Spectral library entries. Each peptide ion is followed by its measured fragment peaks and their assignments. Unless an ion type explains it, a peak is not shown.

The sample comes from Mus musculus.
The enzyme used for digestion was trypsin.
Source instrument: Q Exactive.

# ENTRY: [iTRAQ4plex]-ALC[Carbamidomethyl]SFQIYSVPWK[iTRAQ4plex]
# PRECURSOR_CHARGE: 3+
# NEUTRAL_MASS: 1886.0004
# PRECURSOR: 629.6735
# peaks
  101.071=484 <immonium Q>
  120.081=2136 <immonium F>
  136.076=2849 <immonium Y>
  145.108=539 <intact tag>
  287.677=1674 <y3++>
  291.215=5225 <y1+>
  329.230=701 <b2+>
  477.294=4041 <y2+>
  489.261=1554 <b3+>
  558.283=1732 <b4-H2O+>
  574.347=10000 <y3+>
  576.292=2903 <b4+>
  673.414=623 <y4+>
  695.366=679 <a5+>
  705.351=1666 <b5-H2O+>
  723.362=1973 <b5+>
  760.450=596 <y5+>
  823.426=858 <a6+>
  851.420=6138 <b6+>
  923.511=504 <y6+>
  964.505=1289 <b7+>
//
How sure: near certain

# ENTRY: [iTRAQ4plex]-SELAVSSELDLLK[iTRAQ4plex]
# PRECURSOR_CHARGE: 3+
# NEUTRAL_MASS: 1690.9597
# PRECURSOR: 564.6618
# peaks
  102.055=979 <immonium E>
  145.109=1612 <intact tag>
  201.124=890 <int LD-CO>
  217.082=575 <int SE>
  229.118=509 <int LD>
  291.215=10000 <y1+>
  361.183=785 <b2+>
  404.299=4884 <y2+>
  474.269=2780 <b3+>
  517.383=1986 <y3+>
  545.306=6291 <b4+>
  632.411=2997 <y4+>
  644.375=2750 <b5+>
  713.390=782 <b6-H2O+>
  731.411=638 <b6+>
  745.495=832 <y5+>
  800.429=618 <b7-H2O+>
  929.473=728 <b8-H2O+>
  947.484=590 <b8+>
//
How sure: near certain

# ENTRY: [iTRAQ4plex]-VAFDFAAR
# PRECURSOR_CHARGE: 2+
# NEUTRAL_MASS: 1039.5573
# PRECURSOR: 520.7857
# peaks
  120.081=1621 <immonium F>
  145.108=6531 <intact tag>
  158.093=1478 <y1-NH3+>
  175.119=5823 <y1+>
  216.182=2707 <a1+>
  219.113=627 <int AF>
  229.130=1529 <y2-NH3+>
  244.178=5722 <b1+>
  246.156=527 <y2+>
  263.103=729 <int FD>
  290.149=488 <y5++>
  300.167=870 <y3-NH3+>
  315.215=878 <b2+>
  317.193=669 <y3+>
  334.140=2173 <int AFD>
  405.177=668 <int DFAA>
  410.171=529 <int FDF>
  434.289=768 <a3+>
  447.235=751 <y4-NH3+>
  462.284=796 <b3+>
  464.262=10000 <y4+>
  481.209=648 <int AFDF>
  562.263=451 <y5-NH3+>
  577.311=4802 <b4+>
  579.289=1807 <y5+>
  696.385=546 <a5+>
  724.380=1746 <b5+>
  726.358=2439 <y6+>
  795.418=890 <b6+>
  797.395=9977 <y7+>
//
How sure: near certain

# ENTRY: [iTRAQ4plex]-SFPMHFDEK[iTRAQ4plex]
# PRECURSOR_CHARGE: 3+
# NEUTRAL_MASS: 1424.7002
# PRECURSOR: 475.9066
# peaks
  102.055=754 <immonium E>
  110.071=7608 <immonium H>
  120.081=1693 <immonium F>
  145.108=4554 <intact tag>
  232.140=1535 <b1+>
  291.215=10000 <y1+>
  379.210=2901 <b2+>
  402.247=2741 <y2-H2O+>
  410.209=805 <y5++>
  420.258=4290 <y2+>
  535.286=2016 <y3+>
  579.309=1120 <a4+>
  607.303=3613 <b4+>
  682.354=2306 <y4+>
//
How sure: near certain